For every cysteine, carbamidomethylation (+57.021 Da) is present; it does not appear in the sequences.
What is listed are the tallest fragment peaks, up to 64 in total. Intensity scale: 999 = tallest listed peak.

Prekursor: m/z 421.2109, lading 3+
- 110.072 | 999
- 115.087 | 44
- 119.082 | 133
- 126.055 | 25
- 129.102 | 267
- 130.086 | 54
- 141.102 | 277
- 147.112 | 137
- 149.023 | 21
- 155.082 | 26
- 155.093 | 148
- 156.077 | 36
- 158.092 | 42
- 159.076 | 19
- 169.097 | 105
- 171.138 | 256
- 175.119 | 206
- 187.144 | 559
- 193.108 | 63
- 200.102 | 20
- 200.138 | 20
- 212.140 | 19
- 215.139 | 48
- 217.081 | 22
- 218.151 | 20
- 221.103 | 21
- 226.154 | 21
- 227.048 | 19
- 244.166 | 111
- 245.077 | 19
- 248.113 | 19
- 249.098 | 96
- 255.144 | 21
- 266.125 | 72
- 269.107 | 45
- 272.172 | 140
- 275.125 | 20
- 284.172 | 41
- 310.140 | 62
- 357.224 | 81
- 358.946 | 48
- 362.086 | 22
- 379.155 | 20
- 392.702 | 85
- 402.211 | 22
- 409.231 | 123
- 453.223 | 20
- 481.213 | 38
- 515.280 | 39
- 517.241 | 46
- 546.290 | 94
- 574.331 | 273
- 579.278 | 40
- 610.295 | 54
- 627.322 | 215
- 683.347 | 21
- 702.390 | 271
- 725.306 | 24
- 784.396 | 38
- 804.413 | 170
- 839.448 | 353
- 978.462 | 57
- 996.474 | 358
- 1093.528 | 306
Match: APPPDTHHHPR (confident, 99%)
Modifications: none
Formula: C55H80N20O15
Precursor error: -0.3 ppm
Explained intensity: 43%
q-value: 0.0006
Protein match: CCR4-NOT transcription complex subunit 3 (LOC118268850, A0A9R0F0C1)
Neutral mass: 1260.611 Da
Interpreted peaks: H immonium 110.072 | y8 996.474 | y9 1093.528 | a2 141.102 | y1 175.119 | y2 272.172 | y3 409.231 | b2 169.097 | y4 546.290 | y6^2 392.702 | PPD internal 310.140 | y8-H2O 978.462 | y1-NH3 158.092 | b6 579.278 | y6 784.396 | DT internal 217.081 | y5 683.347 | y2-NH3 255.144 | HH internal 275.125

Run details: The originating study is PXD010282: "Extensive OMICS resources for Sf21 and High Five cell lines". Species listed for the study: Spodoptera frugiperda and Trichoplusia ni. Sample details: strain: Sf21; material: cells; extract: tryptic peptides, high pH reversed-phase prefractionated; method: MaxQuant Andromeda peak list, HCD FTMS. Protease for the digest: trypsin. The software merged each recognised isotope cluster into one peak at charge 1.